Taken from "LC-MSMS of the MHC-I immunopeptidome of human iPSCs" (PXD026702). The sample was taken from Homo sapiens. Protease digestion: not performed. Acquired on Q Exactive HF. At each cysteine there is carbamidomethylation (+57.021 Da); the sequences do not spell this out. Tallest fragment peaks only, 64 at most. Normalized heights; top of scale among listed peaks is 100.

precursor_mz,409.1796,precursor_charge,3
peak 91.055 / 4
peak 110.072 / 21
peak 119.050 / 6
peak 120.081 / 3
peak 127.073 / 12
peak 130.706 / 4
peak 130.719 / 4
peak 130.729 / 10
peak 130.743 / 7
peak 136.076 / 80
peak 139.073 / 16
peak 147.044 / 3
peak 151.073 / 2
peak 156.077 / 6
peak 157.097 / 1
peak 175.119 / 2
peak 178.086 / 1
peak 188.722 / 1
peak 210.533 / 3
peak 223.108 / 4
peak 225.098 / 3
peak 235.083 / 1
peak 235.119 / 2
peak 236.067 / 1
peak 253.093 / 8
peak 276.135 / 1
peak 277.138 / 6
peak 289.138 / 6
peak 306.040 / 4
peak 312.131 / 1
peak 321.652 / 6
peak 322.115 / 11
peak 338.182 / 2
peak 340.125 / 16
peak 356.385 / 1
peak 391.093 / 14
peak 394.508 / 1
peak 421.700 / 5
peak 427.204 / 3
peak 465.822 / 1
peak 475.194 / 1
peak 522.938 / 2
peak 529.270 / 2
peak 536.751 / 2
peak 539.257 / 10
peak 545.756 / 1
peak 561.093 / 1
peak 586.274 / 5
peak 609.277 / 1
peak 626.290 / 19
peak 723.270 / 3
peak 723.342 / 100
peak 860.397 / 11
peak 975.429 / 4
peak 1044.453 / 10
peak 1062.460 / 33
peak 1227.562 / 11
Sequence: YSDHPSGGSYR
Conf.: 99%
Mods: none
Molecular formula: C52H72N16O19
Precursor mass error: +0.8 ppm
Neutral mass: 1224.517 Da
Residues the ladder does not order: G7-S9
Identified fragments: 175.119 -> y1 +R, 338.182 -> y2 +Y, 539.257 -> y5 +GGS, 626.290 -> y6 +S, 723.342 -> y7 +P, 860.397 -> y8 +H, 975.429 -> y9 +D, 1062.460 -> y10 +S, 421.700 -> y8-H2O++, 1044.453 -> y10-H2O, 223.108 -> a2, 225.098 -> internal DH-CO, 235.119 -> internal HP, 253.093 -> internal DH, 322.115 -> internal SDH-H2O, 340.125 -> internal SDH, 110.072 -> Imm-H, 136.076 -> Imm-Y